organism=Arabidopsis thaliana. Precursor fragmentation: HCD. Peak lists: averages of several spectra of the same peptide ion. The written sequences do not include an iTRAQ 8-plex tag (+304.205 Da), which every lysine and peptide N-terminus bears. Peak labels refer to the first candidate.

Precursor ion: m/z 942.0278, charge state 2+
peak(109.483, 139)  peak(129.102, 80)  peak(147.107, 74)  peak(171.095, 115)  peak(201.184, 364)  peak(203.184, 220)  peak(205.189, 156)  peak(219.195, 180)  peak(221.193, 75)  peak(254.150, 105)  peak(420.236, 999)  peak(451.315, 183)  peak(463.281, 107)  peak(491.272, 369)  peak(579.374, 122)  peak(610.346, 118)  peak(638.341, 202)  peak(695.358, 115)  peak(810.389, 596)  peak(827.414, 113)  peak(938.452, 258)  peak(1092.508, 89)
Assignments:
| m/z | ion |
|---|---|
| 451.315 | y1 +K |
| 579.374 | y3 +GA |
| 420.236 | b1 +D |
| 491.272 | b2 +A |
| 638.341 | b3 +F |
| 695.358 | b4 +G |
| 810.389 | b5 +D |
| 938.452 | b6 +Q |
| 1092.508 | b8 +PG |
| 463.281 | a2 |
| 610.346 | a3 |
| 254.150 | internal PGV |
Leading candidate: DAFGDQPGVLGAK (prob. 99%)
Mods: only the fixed ones
Elemental formula: C70[13C]14H135N21[15N]2O25
Backbone bonds with an ion: 9 of 12
Source protein: RNA-binding protein CP33, chloroplastic (CP33, Q39061)
Protein positions: 237-249
Residues the ladder does not order: P7-G8, V9-L10, G11-A12